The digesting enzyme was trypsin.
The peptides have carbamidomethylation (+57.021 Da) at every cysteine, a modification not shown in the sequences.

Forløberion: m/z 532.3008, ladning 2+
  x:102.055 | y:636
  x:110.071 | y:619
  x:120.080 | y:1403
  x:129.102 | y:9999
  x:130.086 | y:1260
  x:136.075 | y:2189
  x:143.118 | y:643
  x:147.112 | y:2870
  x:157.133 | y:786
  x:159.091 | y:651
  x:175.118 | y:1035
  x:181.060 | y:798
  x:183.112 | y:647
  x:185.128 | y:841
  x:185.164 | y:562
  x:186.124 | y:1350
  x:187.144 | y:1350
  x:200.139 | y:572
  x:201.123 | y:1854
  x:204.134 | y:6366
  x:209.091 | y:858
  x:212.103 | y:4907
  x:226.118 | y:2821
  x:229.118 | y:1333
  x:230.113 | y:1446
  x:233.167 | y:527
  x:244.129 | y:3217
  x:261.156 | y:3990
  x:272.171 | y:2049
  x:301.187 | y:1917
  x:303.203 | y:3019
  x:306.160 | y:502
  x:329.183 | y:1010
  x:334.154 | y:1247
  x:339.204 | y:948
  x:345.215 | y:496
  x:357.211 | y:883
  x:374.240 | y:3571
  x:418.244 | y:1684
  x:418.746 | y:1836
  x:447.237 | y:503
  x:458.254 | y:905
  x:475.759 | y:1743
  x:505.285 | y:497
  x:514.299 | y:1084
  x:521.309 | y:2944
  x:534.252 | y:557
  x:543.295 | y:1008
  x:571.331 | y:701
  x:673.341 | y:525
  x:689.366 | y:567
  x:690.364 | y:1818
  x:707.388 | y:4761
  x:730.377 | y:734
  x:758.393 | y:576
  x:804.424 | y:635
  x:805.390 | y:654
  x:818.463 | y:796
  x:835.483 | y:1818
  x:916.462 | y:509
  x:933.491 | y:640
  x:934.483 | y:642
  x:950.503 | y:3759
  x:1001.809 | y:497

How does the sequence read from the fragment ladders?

Precursor at m/z 532.3008 and 2+, hence neutral mass 1062.587 Da.

y ladder, read from the C-terminal end, beginning with water plus a proton (19.018):
y1 147.112: +128.094 = K
y2 261.156: +114.044 = N
y3 374.240: +113.084 = L/I
y4 521.309: +147.069 = F
y5 707.388: +186.079 = W
y6 835.483: +128.095 = K
y7 950.503: +115.020 = D
Whole peptide (MH+) minus the last y ion: 113.09 = L/I

b ions, from the N-terminus, starting at a proton (1.007):
b2 229.118: +228.111 = a gap (could be D + L/I, or E + V, or M + P, in either order)
b3 357.211: +128.093 = K
b4 543.295: +186.084 = W
b5 690.364: +147.069 = F
MH+ minus water minus the last b ion: 355.22 = unidentified residues

The matching sequence is IDKWFLNK, which has a calculated mass of 1062.586 Da. The ladders do not distinguish L from I.

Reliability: 0.99
Explained peaks: y1 +K 147.112, y2 +N 261.156, y3 +L 374.240, y4 +F 521.309, y5 +W 707.388, y6 +K 835.483, y6²⁺ 418.244, y7 +D 950.503, y7²⁺ 475.759, b2 +ID 229.118, b3 +K 357.211, b4 +W 543.295, b5 +F 690.364, y1-H2O 129.102, y1-NH3 130.086, y2-NH3 244.129, y6-NH3 818.463, y7-NH3 933.491, b3-H2O 339.204, b5-NH3 673.341, a2 201.123, int(WF-CO) 306.160, int(WF) 334.154, int(WFL) 447.237, Imm-F 120.080, Imm-W 159.091